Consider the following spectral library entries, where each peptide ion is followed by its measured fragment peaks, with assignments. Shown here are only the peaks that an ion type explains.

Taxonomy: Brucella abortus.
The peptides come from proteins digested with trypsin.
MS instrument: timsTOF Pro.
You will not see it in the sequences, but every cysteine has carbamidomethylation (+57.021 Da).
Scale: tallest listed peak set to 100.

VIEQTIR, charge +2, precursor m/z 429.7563
259.160 2 y4++
271.179 1 y2-NH3+
288.205 1 y2+
343.198 2 int QTI
371.195 1 int IEQ
389.249 8 y3+
499.300 2 y4-H2O+
500.284 4 y4-NH3+
517.312 34 y4+
628.343 11 y5-H2O+
629.325 7 y5-NH3+
646.352 100 y5+
759.437 26 y6+
Match confidence: 0.99

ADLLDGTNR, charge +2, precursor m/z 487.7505
272.136 6 y2-NH3+
342.199 7 int DLL
390.211 3 y3+
394.722 5 y7++
395.231 8 b4-H2O+
447.233 39 y4+
544.238 4 y5-H2O+
562.258 100 y5+
657.342 3 y6-H2O+
675.340 79 y6+
686.330 4 b7+
788.419 6 y7+
903.447 5 y8+
Match confidence: 0.99

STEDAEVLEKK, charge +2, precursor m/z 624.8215
275.207 6 y2+
300.120 4 b3-H2O+
346.124 4 int TED
404.254 15 y3+
433.157 18 b4+
517.331 6 y4+
521.774 7 y9-H2O++
522.275 9 y9-NH3++
530.783 7 y9++
581.311 23 y10++
732.303 7 b7+
745.442 7 y6+
816.492 4 y7+
931.510 29 y8+
974.438 4 b9+
1042.544 4 y9-H2O+
1060.564 21 y9+
1248.636 100 p+
Match confidence: 0.99

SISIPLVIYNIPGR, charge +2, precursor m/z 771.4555
211.145 3 int IP
270.148 20 b3-H2O+
288.155 17 b3+
329.190 17 y3+
383.230 5 b4-H2O+
442.273 4 y4+
466.270 2 y8++
556.321 6 y5+
586.358 3 int PLVIY
627.877 5 y11++
692.432 3 b7-H2O+
719.389 20 y6+
832.463 9 y7+
931.540 11 y8+
1044.620 3 y9+
1141.676 100 y10+
Match confidence: 0.99